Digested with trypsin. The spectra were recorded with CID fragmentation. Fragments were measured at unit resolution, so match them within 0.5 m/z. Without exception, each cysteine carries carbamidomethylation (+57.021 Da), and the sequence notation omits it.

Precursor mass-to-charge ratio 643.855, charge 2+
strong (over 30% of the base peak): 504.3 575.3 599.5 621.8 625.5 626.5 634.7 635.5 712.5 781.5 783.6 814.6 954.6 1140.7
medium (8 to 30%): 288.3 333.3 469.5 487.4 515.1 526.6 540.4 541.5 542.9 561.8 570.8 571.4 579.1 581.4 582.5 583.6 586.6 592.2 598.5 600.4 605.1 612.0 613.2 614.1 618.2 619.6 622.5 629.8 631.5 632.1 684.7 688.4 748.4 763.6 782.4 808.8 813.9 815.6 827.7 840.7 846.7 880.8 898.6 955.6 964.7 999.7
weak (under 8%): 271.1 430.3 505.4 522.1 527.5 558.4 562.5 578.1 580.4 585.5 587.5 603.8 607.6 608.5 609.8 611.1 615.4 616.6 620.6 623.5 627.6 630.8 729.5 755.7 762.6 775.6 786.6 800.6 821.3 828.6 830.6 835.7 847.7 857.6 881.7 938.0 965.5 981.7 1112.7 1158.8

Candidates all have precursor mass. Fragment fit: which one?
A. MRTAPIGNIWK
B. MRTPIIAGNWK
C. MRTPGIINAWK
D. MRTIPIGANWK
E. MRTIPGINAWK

MRTPIIAGNWK, option B.

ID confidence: near certain
Assigned peaks: 288.3 b2, 333.3 y2, 430.3 y3-NH3, 504.3 y4, 505.4 y4 isotope, 558.4 y5-NH3, 575.3 y5, 581.4 b5-H2O, 599.5 b5, 600.4 b5 isotope, 634.7 precursor-H2O++, 688.4 y6, 712.5 b6, 783.6 b7, 840.7 b8, 898.6 y8, 954.6 b9, 955.6 b9 isotope, 981.7 y9-H2O, 999.7 y9, 1112.7 a10, 1140.7 b10